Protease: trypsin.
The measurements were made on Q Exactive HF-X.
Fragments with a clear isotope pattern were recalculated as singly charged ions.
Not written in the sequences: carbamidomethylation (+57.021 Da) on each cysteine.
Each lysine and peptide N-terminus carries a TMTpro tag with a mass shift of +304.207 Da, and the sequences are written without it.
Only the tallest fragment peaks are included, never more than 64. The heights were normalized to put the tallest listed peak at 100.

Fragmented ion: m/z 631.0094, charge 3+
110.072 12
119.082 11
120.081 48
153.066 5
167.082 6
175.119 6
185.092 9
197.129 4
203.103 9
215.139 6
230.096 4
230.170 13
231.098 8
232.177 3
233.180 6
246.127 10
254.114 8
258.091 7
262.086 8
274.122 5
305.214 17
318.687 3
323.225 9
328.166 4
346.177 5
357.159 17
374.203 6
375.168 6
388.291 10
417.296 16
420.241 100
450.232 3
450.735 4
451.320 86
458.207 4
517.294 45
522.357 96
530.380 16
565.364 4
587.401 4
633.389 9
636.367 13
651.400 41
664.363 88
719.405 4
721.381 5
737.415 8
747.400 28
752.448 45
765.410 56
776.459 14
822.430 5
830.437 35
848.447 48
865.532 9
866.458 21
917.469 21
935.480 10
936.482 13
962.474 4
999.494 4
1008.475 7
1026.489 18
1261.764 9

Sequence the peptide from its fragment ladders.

Converting the precursor at m/z 631.0094 (3+) to neutral mass gives 1890.006 Da.

y-ion series, C-terminus onward, starting at 19.018 (water plus a proton):
y1 451.320: +432.302 = K(+304.21)
y2 522.357: +71.037 = A
y3 651.400: +129.043 = E
y4 752.448: +101.048 = T
y5 865.532: +113.084 = L/I
Going from the last y ion to the whole peptide (MH+): 1025.48 = a gap, not read here

Start at 1.007 (a proton) and follow the b series from the N-terminus:
b1 420.241: +419.234 = D with the terminal +304.21
b2 517.294: +97.053 = P
b3 664.363: +147.069 = F
b4 765.410: +101.047 = T
b5 866.458: +101.048 = T
b6 1026.489: +160.031 = C(+57.02)

The peptide comes out as DPFTTCLTEAK, calculated mass 1890.005 Da. Telling L from I takes more than these masses.

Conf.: confident
Fragment ions: 420.241 [b1] | 522.357 [y2] | 664.363 [b3] | 451.320 [y1] | 765.410 [b4] | 120.081 [immonium F] | 848.447 [b5-H2O] | 752.448 [y4] | 517.294 [b2] | 651.400 [y3] | 747.400 [b4-H2O] | 866.458 [b5] | 1026.489 [b6] | 357.159 [int TCL-H2O] | 305.214 [cleaved tag] | 636.367 [a3] | 246.127 [int CL-CO] | 633.389 [y3-H2O] | 865.532 [y5] | 203.103 [int TT] | 185.092 [int TT-H2O] | 231.098 [int TE] | 737.415 [a4] | 262.086 [int TC] | 1008.475 [b6-H2O] | 215.139 [int LT] | 375.168 [int TCL] | 274.122 [int CL] | 346.177 [int PFT] | 328.166 [int PFT-H2O] | 197.129 [int LT-H2O]